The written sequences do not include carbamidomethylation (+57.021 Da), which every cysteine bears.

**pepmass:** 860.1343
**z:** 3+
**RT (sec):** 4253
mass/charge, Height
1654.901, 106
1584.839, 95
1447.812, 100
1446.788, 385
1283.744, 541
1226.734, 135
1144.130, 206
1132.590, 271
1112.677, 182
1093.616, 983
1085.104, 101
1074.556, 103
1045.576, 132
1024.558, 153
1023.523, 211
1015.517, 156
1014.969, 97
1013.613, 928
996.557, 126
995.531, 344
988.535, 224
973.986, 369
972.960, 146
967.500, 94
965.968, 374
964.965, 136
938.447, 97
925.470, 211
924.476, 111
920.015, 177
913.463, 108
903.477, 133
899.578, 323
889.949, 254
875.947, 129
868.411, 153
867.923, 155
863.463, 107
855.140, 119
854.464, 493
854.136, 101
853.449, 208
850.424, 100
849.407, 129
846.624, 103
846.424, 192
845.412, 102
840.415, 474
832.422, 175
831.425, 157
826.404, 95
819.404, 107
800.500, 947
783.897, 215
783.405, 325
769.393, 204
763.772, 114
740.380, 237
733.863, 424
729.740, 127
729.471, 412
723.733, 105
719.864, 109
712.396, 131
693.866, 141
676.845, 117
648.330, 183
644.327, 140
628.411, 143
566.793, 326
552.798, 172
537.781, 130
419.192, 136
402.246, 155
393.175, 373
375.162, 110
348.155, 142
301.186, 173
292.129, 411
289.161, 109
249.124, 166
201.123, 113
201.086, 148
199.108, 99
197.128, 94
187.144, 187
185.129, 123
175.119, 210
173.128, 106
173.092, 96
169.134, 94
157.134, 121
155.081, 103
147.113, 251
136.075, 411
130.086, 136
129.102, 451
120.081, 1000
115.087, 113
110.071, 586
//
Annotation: 175.119 = y1 | 289.161 = y2 | 402.246 = y3 | 628.411 = y5 | 729.471 = y6 | 800.500 = y7 | 899.578 = y8 | 1013.613 = y9 | 1112.677 = y10 | 1226.734 = y11 | 1283.744 = y12 | 1446.788 = y13 | 1654.901 = y15 | 863.463 = y16^2 | 920.015 = y17^2 | 988.535 = y18^2 | 1093.616 = y20^2 | 1144.130 = y21^2 | 292.129 = b3 | 393.175 = b4 | 740.380 = b7 | 853.449 = b8 | 924.476 = b9 | 995.531 = b10 | 1132.590 = b11 | 566.793 = b11^2 | 648.330 = b12^2 | 676.845 = b13^2 | 733.863 = b14^2 | 783.405 = b15^2 | 840.415 = b16^2 | 889.949 = b17^2 | 925.470 = b18^2 | 1085.104 = y20-17^2 | 375.162 = b4-18 | 831.425 = b16-18^2 | 967.500 = b19-17^2 | 1023.523 = b20-18^2 | 854.136 = precursor-18^3 | 854.464 = precursor-17^3 | 155.081 = internal-AT-18 | 157.134 = internal-IA-28 | 173.092 = internal-AT | 185.129 = internal-IA | 199.108 = internal-TP | 249.124 = internal-FT | 110.071 = immonium H | 120.081 = immonium F | 136.075 = immonium Y
Top hit: SGFTPLHIAAHYGNVNVATLLLNR (0.99)
Mods: none; Calculated mass: 2577.3816 Da; Precursor error: -0.2 ppm; Backbone bonds with an ion: 19 of 23; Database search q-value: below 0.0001; Observed mass: 2577.381 Da; Residues whose order the peaks leave open: S1-F3, P5-L6

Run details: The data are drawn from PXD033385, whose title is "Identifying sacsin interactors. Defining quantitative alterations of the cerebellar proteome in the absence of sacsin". The study's record names Homo sapiens and Mus musculus. Recorded for this sample: strain: C57BL/6; material: cerebellum; genotype: wild type; extract: whole tissue lysate (8 M urea); method: Orbitrap Exploris 480. enzyme=trypsin. The method of fragmentation was HCD.